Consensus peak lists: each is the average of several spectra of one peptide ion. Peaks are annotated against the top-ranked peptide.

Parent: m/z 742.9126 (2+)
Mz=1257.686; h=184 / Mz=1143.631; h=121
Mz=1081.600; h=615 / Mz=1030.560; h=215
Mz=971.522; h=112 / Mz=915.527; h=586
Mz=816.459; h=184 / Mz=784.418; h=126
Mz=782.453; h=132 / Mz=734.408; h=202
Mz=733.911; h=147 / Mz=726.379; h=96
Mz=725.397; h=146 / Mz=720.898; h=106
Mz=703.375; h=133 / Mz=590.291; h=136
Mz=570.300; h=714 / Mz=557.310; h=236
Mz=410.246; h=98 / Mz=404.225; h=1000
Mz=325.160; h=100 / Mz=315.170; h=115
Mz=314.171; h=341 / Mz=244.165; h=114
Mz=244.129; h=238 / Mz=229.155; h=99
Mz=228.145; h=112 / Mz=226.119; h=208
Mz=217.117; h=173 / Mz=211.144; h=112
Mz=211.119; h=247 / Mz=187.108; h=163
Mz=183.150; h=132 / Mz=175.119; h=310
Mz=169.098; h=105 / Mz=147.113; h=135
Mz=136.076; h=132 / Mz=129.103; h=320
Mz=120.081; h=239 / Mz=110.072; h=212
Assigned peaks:
y1: 175.119
b2-17: 211.119
b2: 228.145
b3-17: 325.160
y4: 404.225
b5: 570.300
y6: 590.291
y7: 703.375
precursor-18(2+): 733.911
precursor-17(2+): 734.408
b7: 782.453
y8: 816.459
y9: 915.527
y10: 1030.560
b10: 1081.600
y11: 1143.631
y12: 1257.686
Peptide call: ARNIDVLIADTAGR
Confidence in the match: firm, 99%
Modifications: none
Molecular formula: C62H109N21O21
Bond coverage: 9 of 13
Organism: Escherichia coli

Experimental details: Species of origin: Escherichia coli. The fragmentation method was HCD.